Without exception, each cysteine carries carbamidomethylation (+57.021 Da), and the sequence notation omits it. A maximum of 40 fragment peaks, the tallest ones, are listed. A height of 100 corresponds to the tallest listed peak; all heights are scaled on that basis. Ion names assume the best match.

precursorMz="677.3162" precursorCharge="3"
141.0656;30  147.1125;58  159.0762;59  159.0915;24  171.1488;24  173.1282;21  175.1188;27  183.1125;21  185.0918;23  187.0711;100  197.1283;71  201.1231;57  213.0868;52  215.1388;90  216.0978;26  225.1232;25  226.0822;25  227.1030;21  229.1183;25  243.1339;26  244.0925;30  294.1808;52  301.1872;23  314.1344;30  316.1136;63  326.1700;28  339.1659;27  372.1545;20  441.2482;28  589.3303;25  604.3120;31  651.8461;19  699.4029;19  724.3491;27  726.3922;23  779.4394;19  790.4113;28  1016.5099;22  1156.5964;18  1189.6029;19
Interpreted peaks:
147.1125 → y1 +K
294.1808 → y2 +F
441.2482 → y3 +F
604.3120 → y4 +Y
790.4113 → y6 +SV
1016.5099 → y8 +PE
187.0711 → b2 +GE
316.1136 → b3 +E
159.0762 → a2
314.1344 → internal TPD
First choice: GEEITPDTNGPESVYFFK [fairly confident, 90%]
Modified residues: none; Elemental formula: C92H132N20O32; Calculated mass: 2028.9317 Da; Explained intensity: 35%; Bond coverage: 8 of 17; Order not shown by the fragments: G1-E2, I4-G10, P11-E12, S13-V14

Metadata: Enzyme used for proteolysis: trypsin. Instrument: Q Exactive (fragmentation by HCD).